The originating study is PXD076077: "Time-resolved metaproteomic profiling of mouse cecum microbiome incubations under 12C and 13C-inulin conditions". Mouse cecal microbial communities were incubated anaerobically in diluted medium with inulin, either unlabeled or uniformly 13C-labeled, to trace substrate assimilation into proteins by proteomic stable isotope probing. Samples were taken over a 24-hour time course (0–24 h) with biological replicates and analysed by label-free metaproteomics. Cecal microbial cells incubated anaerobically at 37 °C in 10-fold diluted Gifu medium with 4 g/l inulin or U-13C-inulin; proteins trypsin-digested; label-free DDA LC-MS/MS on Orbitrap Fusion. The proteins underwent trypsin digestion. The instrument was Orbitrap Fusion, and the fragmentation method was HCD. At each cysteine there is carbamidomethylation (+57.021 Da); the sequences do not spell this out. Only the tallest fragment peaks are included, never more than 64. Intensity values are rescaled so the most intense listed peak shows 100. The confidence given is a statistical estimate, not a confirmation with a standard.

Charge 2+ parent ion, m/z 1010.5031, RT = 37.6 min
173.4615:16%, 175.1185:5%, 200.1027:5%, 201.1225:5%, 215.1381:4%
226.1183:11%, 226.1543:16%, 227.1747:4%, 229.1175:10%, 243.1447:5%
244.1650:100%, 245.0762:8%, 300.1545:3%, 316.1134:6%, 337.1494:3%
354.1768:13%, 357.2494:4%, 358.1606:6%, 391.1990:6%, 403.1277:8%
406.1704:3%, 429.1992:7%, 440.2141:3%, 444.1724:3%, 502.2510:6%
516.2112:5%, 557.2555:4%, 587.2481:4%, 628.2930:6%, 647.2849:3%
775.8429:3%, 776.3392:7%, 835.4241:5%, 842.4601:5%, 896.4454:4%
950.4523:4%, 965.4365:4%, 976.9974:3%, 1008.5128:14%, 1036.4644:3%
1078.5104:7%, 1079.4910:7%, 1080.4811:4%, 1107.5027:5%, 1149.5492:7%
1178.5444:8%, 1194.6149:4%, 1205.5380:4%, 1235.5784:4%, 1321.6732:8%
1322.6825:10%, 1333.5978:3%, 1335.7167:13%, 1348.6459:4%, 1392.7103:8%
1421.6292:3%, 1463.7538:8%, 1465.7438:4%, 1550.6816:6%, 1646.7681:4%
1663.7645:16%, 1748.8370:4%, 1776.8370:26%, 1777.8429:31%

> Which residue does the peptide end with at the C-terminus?
Lysine (K)

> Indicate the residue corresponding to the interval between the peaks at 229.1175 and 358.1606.
Gap: 129.0431 | Match: glutamate (E) | Residue mass: 129.0426

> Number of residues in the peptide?
Peptide length = 20 residues.

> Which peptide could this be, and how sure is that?
  LDEAQAAGADHVGGEELIPK (99%)

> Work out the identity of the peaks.
y2 244.1650, y3 357.2494, y8 842.4601, y13 1321.6732, y14 1392.7103, y15 1463.7538, y18^2+ 896.4454, b2 229.1175, b3 358.1606, b4 429.1992, b5 557.2555, b6 628.2930, b12 1178.5444, b15 1421.6292, b16 1550.6816, b16^2+ 775.8429, b17 1663.7645, b18 1776.8370, y2-H2O 226.1543, a2 201.1225, a18 1748.8370, int. AQ 200.1027, int. LI 227.1747, int. DE 245.0762, int. DEA 316.1134, int. DEAQ 444.1724, y13 13C 1322.6825, b18 13C 1777.8429

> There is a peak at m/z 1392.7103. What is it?
You are looking at y14 at m/z 1392.7103, which corresponds to the last 14 residues (AGADHVGGEELIPK), charge 1+.

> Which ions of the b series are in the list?
b2, b3, b4, b5, b6, b12, b15, b16, b17 and b18.